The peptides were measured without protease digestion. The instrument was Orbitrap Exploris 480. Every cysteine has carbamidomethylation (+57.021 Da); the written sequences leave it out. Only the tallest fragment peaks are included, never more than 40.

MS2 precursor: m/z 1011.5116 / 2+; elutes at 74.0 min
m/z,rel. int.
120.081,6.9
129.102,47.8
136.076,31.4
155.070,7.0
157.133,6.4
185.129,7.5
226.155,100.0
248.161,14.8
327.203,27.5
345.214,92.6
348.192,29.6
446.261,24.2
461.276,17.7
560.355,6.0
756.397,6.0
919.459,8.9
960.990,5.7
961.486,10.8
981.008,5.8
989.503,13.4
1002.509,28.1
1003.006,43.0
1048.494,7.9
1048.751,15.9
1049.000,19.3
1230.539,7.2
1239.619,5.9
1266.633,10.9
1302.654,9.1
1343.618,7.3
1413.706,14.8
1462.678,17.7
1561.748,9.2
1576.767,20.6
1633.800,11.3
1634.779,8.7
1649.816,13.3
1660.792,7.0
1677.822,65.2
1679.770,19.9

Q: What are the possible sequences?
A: ALYLVCGERGFFYTPKT - high

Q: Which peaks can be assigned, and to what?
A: int. PK = 226.16, y(3) = 345.21, b(14) = 1677.82, precursor-NH3²⁺ = 1003.01, Y immonium = 136.08, b(3) = 348.19, precursor-H2O²⁺ = 1002.51, y(3)-H2O = 327.20, y(4) = 446.26, b(13) = 1576.77, b(4) = 461.28, y(12) = 1462.68, b(12) = 1413.71, y(2) = 248.16, a(14) = 1649.82, b(11) = 1266.63, y(13) = 1561.75, y(11) = 1302.65, y(15)²⁺ = 919.46, b(2) = 185.13, b(14)-NH3 = 1660.79, F immonium = 120.08, a(2) = 157.13, b(5) = 560.36, y(6) = 756.40

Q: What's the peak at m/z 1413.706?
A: m/z: 1413.706 | Ion: b(12) | Description: the first 12 residues (ALYLVCGERGFF), charge 1+